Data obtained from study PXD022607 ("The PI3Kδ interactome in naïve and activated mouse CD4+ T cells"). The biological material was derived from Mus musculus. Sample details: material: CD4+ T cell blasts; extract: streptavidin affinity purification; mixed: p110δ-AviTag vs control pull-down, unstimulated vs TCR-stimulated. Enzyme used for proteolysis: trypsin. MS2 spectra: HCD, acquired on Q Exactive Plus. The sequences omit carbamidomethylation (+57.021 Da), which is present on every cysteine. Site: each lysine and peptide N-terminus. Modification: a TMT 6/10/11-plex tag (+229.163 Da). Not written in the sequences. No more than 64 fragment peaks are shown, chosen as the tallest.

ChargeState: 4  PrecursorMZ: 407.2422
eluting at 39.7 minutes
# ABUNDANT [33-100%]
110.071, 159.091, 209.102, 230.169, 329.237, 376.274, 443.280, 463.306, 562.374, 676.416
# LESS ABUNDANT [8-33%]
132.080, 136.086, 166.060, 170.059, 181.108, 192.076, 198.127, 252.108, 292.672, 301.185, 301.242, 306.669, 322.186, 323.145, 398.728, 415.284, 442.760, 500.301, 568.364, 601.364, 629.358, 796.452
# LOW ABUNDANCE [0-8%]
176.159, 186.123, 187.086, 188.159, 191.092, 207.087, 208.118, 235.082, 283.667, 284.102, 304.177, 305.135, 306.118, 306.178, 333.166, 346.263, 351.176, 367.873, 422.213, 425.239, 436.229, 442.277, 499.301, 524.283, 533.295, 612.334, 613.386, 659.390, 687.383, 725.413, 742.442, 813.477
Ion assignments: 110.071 -> imm. H | 159.091 -> imm. W | 181.108 -> internal AH-CO | 209.102 -> internal AH | 230.169 -> cleaved tag | 252.108 -> internal HN | 301.242 -> a1 | 322.186 -> internal LAH | 323.145 -> internal AHN | 329.237 -> b1 | 351.176 -> internal HNV | 376.274 -> y1 | 398.728 -> y5-NH3²⁺ | 415.284 -> a2 | 422.213 -> internal AHNV | 436.229 -> internal LAHN | 442.760 -> y6²⁺ | 443.280 -> b2 | 463.306 -> y2 | 499.301 -> y7²⁺ | 524.283 -> b7-NH3²⁺ | 562.374 -> y3 | 601.364 -> a3 | 612.334 -> b3-NH3 | 629.358 -> b3 | 659.390 -> y4-NH3 | 676.416 -> y4 | 725.413 -> b4-NH3 | 742.442 -> b4 | 796.452 -> b5-NH3 | 813.477 -> b5
Call: VNWLAHNVSK [very high]
Modified residues: only the fixed ones
Calculated mass: 1624.9455 Da
Explained intensity: 77%
Bond coverage: 9 of 9
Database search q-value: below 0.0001
Observed mass: 1624.940 Da